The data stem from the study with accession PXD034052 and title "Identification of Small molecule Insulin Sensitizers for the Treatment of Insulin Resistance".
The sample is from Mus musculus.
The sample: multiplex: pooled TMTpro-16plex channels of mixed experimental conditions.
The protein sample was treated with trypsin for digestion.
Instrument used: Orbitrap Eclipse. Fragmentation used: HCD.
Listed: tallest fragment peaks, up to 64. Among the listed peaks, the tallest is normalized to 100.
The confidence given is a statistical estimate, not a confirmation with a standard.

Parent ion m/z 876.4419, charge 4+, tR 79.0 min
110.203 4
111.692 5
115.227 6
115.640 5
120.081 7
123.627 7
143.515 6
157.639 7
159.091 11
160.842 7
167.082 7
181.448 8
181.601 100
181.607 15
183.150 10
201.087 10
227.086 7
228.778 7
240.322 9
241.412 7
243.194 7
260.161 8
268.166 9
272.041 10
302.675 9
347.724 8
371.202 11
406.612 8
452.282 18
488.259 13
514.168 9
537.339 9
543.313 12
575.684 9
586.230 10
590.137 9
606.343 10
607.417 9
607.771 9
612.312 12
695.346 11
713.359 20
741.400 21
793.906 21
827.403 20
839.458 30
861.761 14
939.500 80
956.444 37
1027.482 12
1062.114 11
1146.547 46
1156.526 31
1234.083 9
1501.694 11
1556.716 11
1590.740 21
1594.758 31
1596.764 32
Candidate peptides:
- (+304.21)-FC(+57.02)TGGEAEPSPLGLLLSC(+57.02)GGNAAPTPGVGQQR [very likely]
Molecular formula: C143[13C]7H241N41[15N]2O49S2; Calculated mass: 3501.7305 Da; Precursor mass error: +2.3 ppm; Intensity explained: 35%; Backbone bonds with an ion: 11 of 31; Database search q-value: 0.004; Protein: Choline kinase alpha (Chka, O54804); Residues: 5-36; Precursor neutral mass: 3501.738 Da
Peak labels:
ion	m/z
y9	939.500
b6	956.444
b8	1156.526
y7	741.400
b3	713.359
b5	827.403
b1	452.282
y4	488.259
b2	612.312
b7	1027.482
y7²⁺	371.202
y16	1556.716
b3-H2O	695.346
int(PLGLLL)	607.417
int(PLG)	268.166
imm(F)	120.081